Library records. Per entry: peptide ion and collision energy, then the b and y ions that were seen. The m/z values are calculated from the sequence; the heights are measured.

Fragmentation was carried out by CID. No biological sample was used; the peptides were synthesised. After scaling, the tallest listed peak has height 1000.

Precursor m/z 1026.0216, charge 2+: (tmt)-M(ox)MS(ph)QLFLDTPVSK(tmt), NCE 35
376.276: 180 y1
377.206: 50 b1
463.308: 130 y2
508.246: 40 b2
562.376: 20 y3
659.429: 360 y4
675.244: 10 b3
688.903: 20 y10 2+
760.477: 1000 y5
772.402: 30 y11 2+
803.303: 30 b4
837.922: 80 y12 2+
875.504: 280 y6
916.387: 170 b5
988.588: 310 y7
1063.456: 100 b6
1135.656: 230 y8
1176.540: 130 b7
1248.740: 80 y9
1291.567: 420 b8
1376.799: 150 y10
1392.614: 30 b9
1543.797: 20 y11
1588.735: 30 b11
1674.838: 20 y12
1675.767: 30 b12

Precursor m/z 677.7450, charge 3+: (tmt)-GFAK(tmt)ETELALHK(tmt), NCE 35
257.171: 79 y2 2+
287.192: 26 b1
313.713: 53 y3 2+
349.232: 26 y4 2+
376.276: 500 y1
405.774: 79 y5 2+
431.781: 53 b4 2+
434.260: 53 b2
496.302: 290 b5 2+
505.297: 26 b3
513.335: 842 y2
520.819: 53 y7 2+
546.826: 184 b6 2+
611.348: 658 b7 2+
626.419: 474 y3
667.890: 421 b8 2+
697.456: 263 y4
703.408: 1000 b9 2+
759.950: 684 b10 2+
763.969: 79 y9 2+
799.488: 79 y10 2+
810.540: 237 y5
828.480: 211 b11 2+
873.022: 26 y11 2+
939.582: 500 y6
991.598: 26 b5
1040.630: 79 y7
1221.688: 53 b7
1334.772: 26 b8
1405.809: 53 b9
1518.893: 79 b10

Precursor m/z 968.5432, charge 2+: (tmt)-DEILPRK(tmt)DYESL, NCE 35
345.197: 100 b1
474.240: 130 b2
477.285: 20 b6 2+
587.324: 110 b3
618.843: 30 y8 2+
626.267: 30 y5
655.913: 30 b7 2+
675.385: 40 y9 2+
700.408: 140 b4
713.427: 1000 b8 2+
731.927: 120 y10 2+
794.959: 90 b9 2+
796.448: 550 y11 2+
797.461: 320 b5
859.480: 380 b10 2+
902.996: 150 b11 2+
953.562: 30 b6
983.525: 40 y6
1139.626: 10 y7
1236.679: 160 y8
1349.763: 60 y9
1462.847: 40 y10
1591.889: 60 y11

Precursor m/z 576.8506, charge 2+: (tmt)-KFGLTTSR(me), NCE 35
189.135: 630 y1
239.635: 50 y4 2+
276.167: 110 y2
296.177: 10 y5 2+
324.687: 70 y6 2+
338.223: 70 b4 2+
358.265: 200 b1
377.214: 150 y3
388.747: 80 b5 2+
398.222: 80 y7 2+
439.271: 70 b6 2+
478.262: 220 y4
482.787: 140 b7 2+
505.334: 450 b2
562.355: 870 b3
591.346: 70 y5
648.367: 640 y6
675.439: 880 b4
776.487: 740 b5
795.436: 110 y7
877.534: 480 b6
964.567: 1000 b7

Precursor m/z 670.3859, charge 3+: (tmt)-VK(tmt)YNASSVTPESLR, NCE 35
288.203: 14 y2
301.169: 100 y5 2+
329.239: 86 b1
343.752: 143 b2 2+
375.235: 271 y3
425.284: 114 b3 2+
482.305: 714 b4 2+
504.278: 286 y4
517.824: 386 b5 2+
561.340: 486 b6 2+
580.799: 14 y11 2+
601.330: 314 y5
604.856: 614 b7 2+
654.390: 500 b8 2+
662.331: 71 y12 2+
686.497: 43 b2
702.378: 271 y6
704.914: 1000 b9 2+
753.440: 14 b10 2+
801.446: 157 y7
817.961: 471 b11 2+
840.960: 329 y13 2+
849.560: 29 b3
861.477: 214 b12 2+
888.479: 214 y8
918.019: 143 b13 2+
963.603: 14 b4
975.511: 243 y9
1034.640: 29 b5
1046.548: 100 y10
1121.672: 14 b6
1160.591: 57 y11
1208.704: 14 b7
1307.772: 29 b8
1323.654: 29 y12
1408.820: 29 b9